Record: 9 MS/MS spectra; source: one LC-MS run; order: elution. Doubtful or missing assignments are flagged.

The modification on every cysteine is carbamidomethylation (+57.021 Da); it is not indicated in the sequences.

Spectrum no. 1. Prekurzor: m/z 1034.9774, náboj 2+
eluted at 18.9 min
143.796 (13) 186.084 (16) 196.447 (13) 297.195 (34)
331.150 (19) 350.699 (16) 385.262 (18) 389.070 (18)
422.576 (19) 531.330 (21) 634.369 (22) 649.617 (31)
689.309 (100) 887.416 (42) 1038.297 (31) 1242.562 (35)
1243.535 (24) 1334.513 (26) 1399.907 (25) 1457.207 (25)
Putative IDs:
1) [Acetyl]-MNDPAKKPEEPTPGTDDGK | 0.60
Peak identities:
297.20 → internal PAK
689.31 → y7
887.42 → y9
1242.56 → y12

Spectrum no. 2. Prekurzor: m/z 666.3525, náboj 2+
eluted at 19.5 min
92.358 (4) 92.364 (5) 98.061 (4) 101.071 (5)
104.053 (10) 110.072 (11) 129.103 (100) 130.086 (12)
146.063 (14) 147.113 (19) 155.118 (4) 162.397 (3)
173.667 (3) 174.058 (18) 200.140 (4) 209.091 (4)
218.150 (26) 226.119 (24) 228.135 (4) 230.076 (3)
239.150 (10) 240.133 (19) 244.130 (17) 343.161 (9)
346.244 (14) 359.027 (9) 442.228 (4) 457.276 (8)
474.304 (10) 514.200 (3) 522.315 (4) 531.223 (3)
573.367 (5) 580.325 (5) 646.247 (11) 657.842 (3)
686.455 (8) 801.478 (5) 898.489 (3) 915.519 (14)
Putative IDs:
1) [Acetyl]-MDKNDLVQKAK | 0.99
Peak identities:
101.07 → Q immonium
104.05 → M immonium
129.10 → y1-H2O
130.09 → y1-NH3
146.06 → a1
147.11 → y1
174.06 → b1
200.14 → y2-H2O
218.15 → y2
228.14 → internal VQ
230.08 → internal ND
244.13 → internal DK
343.16 → internal NDL
346.24 → y3
442.23 → internal NDLV
457.28 → y4-NH3
474.30 → y4
514.20 → b4-NH3
522.32 → y9++
531.22 → b4
573.37 → y5
646.25 → b5
657.84 → p-NH3++
686.46 → y6
801.48 → y7
898.49 → y8-NH3
915.52 → y8

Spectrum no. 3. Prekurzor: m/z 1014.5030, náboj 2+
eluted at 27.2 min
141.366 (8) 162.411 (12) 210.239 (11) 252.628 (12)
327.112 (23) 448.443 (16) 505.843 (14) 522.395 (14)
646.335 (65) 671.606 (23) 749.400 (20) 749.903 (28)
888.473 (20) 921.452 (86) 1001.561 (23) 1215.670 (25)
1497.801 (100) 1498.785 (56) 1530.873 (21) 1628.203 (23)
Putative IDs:
1) VSPSCPNADVIKNPCTLR | 0.90
Peak identities:
646.34 → y5
749.40 → y13++
749.90 → y13++ M+1
888.47 → y7
921.45 → y16++
1001.56 → y8
1215.67 → y10
1497.80 → y13

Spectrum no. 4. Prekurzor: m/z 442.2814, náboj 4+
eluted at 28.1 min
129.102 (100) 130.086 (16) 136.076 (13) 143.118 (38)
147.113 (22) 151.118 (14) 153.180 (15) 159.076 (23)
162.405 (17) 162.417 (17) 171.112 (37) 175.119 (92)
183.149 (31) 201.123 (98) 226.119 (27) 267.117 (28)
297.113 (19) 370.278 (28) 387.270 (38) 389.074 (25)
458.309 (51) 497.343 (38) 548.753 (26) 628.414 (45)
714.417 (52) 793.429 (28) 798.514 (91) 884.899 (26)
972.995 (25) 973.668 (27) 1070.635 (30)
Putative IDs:
1) KVAVVTGANKGIGLAIVR | 0.90
Peak identities:
175.12 → y1
387.27 → y3
458.31 → y4
497.34 → b5
628.41 → y6
798.51 → y8

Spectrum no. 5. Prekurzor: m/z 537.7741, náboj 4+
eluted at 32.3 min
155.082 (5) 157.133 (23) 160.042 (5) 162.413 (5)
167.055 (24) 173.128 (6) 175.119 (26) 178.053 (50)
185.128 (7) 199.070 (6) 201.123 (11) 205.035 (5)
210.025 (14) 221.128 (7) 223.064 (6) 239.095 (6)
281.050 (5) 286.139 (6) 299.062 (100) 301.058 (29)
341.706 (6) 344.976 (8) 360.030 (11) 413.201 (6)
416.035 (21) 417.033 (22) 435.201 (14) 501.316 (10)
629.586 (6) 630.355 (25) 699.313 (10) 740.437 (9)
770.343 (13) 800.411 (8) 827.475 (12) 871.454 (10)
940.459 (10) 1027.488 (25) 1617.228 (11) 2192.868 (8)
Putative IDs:
1) IAGASEKDIVHSGLAYTMER | 0.90
Peak identities:
157.13 → a2
175.12 → y1
185.13 → b2
435.20 → y3
699.31 → y5
770.34 → y6
940.46 → y8
1027.49 → y9

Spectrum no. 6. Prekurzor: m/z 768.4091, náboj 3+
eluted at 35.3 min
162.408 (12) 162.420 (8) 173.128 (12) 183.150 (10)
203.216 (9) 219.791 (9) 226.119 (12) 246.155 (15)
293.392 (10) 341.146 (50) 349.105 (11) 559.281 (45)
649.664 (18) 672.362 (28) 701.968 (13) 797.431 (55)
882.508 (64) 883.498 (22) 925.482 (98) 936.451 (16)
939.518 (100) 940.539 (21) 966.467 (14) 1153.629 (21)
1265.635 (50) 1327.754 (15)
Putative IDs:
1) ALRVNAGDQPGADVGPLISPEAR | 0.90
Peak identities:
226.12 → internal QP
246.16 → y2
341.15 → internal DQP
559.28 → y5
672.36 → y6
797.43 → b8
882.51 → y8
925.48 → b9
939.52 → y9
1153.63 → y11
1265.64 → b13

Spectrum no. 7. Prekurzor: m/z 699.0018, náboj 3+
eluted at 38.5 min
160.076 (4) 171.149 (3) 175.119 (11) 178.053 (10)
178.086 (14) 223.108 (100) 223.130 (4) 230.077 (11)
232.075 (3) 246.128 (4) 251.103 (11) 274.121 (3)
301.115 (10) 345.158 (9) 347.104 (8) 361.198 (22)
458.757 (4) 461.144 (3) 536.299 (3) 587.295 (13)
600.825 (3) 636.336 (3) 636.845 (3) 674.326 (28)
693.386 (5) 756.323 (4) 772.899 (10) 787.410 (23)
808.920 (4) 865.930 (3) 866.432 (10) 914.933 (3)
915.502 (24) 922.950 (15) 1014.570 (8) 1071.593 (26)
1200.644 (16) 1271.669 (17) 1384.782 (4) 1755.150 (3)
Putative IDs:
1) SYNDACLAEGVKISPEWR | 0.99
Peak identities:
175.12 → y1
223.11 → a2
230.08 → internal ND
232.08 → internal AC
246.13 → internal CL-CO
251.10 → b2
274.12 → internal CL
301.12 → internal NDA
345.16 → internal ACL
347.10 → internal DAC
361.20 → y2
461.14 → internal NDAC
536.30 → y9++
587.30 → y4
600.83 → y10++
636.34 → y11++
674.33 → y5
772.90 → y13++
787.41 → y6
865.93 → y15++
915.50 → y7
922.95 → y16++
1014.57 → y8
1071.59 → y9
1200.64 → y10
1271.67 → y11

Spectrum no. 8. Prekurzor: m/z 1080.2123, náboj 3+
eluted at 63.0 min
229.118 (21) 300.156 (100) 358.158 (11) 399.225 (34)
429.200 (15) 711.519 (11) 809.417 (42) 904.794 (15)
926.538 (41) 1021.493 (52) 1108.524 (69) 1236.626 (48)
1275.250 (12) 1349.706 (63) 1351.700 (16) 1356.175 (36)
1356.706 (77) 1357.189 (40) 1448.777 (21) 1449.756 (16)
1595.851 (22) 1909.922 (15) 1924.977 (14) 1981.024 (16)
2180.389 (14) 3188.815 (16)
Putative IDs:
1) AVEVEPSASFLNANDVFVLKSPDAMFVWR | 0.90
Peak identities:
229.12 → internal VE
300.16 → b3
399.23 → b4
809.42 → y6
1021.49 → y8
1108.52 → y9
1236.63 → y10
1349.71 → y11
1356.18 → y24++
1448.78 → y12
1595.85 → y13

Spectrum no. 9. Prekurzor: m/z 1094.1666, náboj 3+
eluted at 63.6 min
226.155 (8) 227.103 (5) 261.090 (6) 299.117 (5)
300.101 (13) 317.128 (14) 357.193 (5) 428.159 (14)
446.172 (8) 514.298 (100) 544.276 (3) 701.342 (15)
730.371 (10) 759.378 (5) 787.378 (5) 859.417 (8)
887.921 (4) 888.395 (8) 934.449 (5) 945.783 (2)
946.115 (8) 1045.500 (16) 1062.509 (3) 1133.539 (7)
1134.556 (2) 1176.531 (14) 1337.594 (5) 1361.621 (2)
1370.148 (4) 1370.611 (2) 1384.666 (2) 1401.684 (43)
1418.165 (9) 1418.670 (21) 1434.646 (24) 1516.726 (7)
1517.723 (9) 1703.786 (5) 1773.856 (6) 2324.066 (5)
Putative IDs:
1) QGMEPPTFTGWFQAWDPKMWETDPLER | 0.90
Peak identities:
226.16 → internal PK
227.10 → internal EP
261.09 → internal ME
299.12 → b3-H2O
300.10 → b3-NH3
317.13 → b3
357.19 → internal PKM
428.16 → b4-H2O
446.17 → b4
514.30 → y4
544.28 → internal PPTFT
701.34 → y11++
730.37 → y6
859.42 → y7
888.40 → b8
1045.50 → y8
1176.53 → y9
1361.62 → b12-H2O
1384.67 → y11-NH3
1401.68 → y11
1418.17 → y23++
1418.67 → y23++ M+1
1516.73 → y12
1517.72 → y12 M+1
1773.86 → y14

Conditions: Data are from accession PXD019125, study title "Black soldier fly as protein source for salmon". Taxon: Salmo salar. The study tested how diets with graded levels of black soldier fly larvae meal or paste, replacing part of the protein of a fishmeal and plant protein control diet, affect gut health, immune response and the skin mucus proteome of pre-smolt Atlantic salmon. Seven diets (two controls, three larvae meal levels, two larvae paste levels) were fed to triplicate tanks for seven weeks, and skin mucus from three fish per diet was analysed by label-free proteomics. Recorded for this sample: material: skin mucus; time: 7 weeks of feeding. For digestion, trypsin was used. How were the spectra acquired? On Q Exactive, using HCD.